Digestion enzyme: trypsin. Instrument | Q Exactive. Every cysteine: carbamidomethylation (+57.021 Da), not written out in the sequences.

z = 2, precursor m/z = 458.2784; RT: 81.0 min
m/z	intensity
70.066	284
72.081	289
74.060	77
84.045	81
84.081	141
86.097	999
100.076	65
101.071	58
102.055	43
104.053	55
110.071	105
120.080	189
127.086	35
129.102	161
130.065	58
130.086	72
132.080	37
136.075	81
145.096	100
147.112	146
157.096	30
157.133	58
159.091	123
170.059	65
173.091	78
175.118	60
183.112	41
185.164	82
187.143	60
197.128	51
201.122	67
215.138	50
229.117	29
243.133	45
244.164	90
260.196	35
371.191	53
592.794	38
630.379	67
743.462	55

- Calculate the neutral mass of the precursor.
  Result 914.542 Da; calc: (m/z − 1.00728) × 2.

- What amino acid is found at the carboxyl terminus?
  That is lysine (K).

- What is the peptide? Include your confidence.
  {"ATLEQLLK": "high, 99%"}

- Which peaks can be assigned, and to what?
  Imm-T (74.060); Imm-E-H2O (84.045); Imm-K-NH3 (84.081); Imm-L/I (86.097); Imm-Q (101.071); Imm-E (102.055); y1-H2O (129.102); y1-NH3 (130.086); a2 (145.096); y1 (147.112); b2 (173.091); y2 (260.196); internal LEQ (371.191); y5 (630.379); y6 (743.462)

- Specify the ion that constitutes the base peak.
  The signal at m/z 86.097 corresponds to Imm-L/I, namely the immonium ion of leucine or isoleucine.

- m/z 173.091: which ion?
  m/z: 173.091 | Ion: b2 | Description: the first 2 residues (AT), charge 1+

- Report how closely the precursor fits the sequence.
  Expected m/z 458.2791; deviation -1.6 ppm.

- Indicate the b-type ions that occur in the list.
  b2.